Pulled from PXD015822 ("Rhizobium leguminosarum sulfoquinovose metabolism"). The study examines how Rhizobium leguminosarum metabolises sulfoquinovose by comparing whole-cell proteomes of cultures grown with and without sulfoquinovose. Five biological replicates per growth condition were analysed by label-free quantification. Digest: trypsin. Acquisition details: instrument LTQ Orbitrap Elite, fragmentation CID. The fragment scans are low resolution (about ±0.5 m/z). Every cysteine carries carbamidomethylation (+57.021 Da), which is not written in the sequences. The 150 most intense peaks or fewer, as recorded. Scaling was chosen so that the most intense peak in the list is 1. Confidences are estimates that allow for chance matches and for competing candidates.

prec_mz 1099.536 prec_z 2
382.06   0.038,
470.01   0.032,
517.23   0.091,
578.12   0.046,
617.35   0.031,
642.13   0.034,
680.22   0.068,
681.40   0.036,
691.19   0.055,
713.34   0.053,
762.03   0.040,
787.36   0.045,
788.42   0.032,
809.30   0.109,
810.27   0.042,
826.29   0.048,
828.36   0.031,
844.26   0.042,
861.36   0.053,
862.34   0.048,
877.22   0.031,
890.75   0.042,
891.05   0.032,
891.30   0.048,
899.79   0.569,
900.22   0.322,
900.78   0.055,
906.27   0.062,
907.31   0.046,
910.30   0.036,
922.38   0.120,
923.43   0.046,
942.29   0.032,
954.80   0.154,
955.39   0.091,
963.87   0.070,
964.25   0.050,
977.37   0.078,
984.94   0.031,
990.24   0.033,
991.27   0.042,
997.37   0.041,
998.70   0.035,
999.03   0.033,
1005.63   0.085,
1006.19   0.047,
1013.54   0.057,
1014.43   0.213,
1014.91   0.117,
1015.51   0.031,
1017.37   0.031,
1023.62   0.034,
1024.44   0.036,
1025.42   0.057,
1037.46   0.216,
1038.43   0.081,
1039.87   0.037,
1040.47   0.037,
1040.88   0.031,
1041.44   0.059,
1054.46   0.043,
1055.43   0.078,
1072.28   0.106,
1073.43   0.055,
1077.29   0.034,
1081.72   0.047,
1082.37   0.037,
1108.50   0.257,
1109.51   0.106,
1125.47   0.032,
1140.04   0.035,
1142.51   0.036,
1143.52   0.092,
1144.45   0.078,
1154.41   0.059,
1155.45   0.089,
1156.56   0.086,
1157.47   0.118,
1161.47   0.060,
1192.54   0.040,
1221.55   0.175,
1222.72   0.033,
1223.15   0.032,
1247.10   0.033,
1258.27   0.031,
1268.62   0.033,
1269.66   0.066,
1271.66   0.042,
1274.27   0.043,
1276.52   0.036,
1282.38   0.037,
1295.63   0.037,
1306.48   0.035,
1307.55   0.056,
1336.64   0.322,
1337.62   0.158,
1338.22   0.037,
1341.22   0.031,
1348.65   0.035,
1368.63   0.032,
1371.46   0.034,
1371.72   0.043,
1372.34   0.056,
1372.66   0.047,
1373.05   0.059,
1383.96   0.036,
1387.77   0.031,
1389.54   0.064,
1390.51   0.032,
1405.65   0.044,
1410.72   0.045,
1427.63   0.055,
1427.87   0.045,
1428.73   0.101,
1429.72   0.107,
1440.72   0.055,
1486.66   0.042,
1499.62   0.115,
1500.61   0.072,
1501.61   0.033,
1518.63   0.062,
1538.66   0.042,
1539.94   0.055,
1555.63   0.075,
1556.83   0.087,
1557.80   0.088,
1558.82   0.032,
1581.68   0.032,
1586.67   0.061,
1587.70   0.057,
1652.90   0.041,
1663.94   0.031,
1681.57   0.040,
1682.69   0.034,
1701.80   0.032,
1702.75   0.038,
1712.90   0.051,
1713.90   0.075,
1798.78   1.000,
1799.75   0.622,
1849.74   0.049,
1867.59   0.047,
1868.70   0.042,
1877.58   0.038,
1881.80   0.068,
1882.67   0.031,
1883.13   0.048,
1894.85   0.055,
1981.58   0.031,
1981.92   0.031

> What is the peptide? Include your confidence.
AVTQPDSYDIADIEYWIAK, probability 99%

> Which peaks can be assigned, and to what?
517.23 → y4
680.22 → y5
809.30 → y6
922.38 → y7
1037.46 → y8
1108.50 → y9
1221.55 → y10
1336.64 → y11
1499.62 → y12
1586.67 → y13
1701.80 → y14
1798.78 → y15
899.79 → y15++
1014.43 → y17++
862.34 → b8
977.37 → b9
1161.47 → b11
1276.52 → b12
1389.54 → b13
1518.63 → b14
954.80 → y16-H2O++
1005.63 → y17-H2O++
382.06 → b4-H2O
844.26 → b8-H2O
1072.28 → b10-H2O
1143.52 → b11-H2O
1849.74 → b16-H2O
681.40 → y5 isotope
810.27 → y6 isotope
923.43 → y7 isotope
1038.43 → y8 isotope
1109.51 → y9 isotope
1222.72 → y10 isotope
1337.62 → y11 isotope
1390.51 → b13 isotope
1587.70 → y13 isotope
1702.75 → y14 isotope
1799.75 → y15 isotope

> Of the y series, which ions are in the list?
y4, y5, y6, y7, y8, y9, y10, y11, y12, y13, y14, y15 and y17.

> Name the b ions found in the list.
b8, b9, b11, b12, b13 and b14.

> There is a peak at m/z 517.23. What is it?
At m/z 517.23 the ion is y4, which denotes the last 4 residues (WIAK), charge 1+.

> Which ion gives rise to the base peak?
The signal at m/z 1798.78 corresponds to y15, namely the last 15 residues (PDSYDIADIEYWIAK), charge 1+.